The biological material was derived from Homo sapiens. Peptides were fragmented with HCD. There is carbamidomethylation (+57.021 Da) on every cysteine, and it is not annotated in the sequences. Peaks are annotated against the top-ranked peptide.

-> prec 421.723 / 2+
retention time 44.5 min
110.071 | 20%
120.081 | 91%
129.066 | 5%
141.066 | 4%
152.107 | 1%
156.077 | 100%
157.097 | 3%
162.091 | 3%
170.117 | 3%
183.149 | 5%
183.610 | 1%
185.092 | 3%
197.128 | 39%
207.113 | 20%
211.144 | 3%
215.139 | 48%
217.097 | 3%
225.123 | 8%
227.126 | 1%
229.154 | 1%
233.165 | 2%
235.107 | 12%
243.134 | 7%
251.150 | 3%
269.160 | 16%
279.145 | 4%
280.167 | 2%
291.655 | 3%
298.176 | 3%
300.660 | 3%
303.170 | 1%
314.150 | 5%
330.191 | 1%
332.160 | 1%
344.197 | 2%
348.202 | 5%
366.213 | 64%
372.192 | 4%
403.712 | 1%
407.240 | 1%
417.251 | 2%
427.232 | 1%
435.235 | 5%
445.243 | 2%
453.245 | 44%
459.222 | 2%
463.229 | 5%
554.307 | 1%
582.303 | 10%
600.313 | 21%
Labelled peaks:
- y1, 156.077
- y2, 269.160
- y3, 366.213
- y4, 453.245
- y4++, 227.126
- y5, 600.313
- y5++, 300.660
- b2, 243.134
- y2-H2O, 251.150
- y3-H2O, 348.202
- y4-H2O, 435.235
- y5-H2O, 582.303
- y5-H2O++, 291.655
- b2-H2O, 225.123
- b3-H2O, 372.192
- b4-H2O, 459.222
- a2, 215.139
- SP-CO internal, 157.097
- PL-CO internal, 183.149
- SP internal, 185.092
- FS-CO internal, 207.113
- PL internal, 211.144
- FS-H2O internal, 217.097
- FS internal, 235.107
- SPL-H2O internal, 280.167
- SPL internal, 298.176
- FSP-H2O internal, 314.150
- FSP internal, 332.160
- LFSP internal, 445.243
- immonium H, 110.071
- immonium F, 120.081
Sequences that fit:
1) ELFSPLH | very strong
Chemical formula: C40H59N9O11 | Calculated monoisotopic mass: 841.4334 Da | Share of listed intensity explained: 87% | Bond coverage: 5 of 6 | Observed mass: 841.431 Da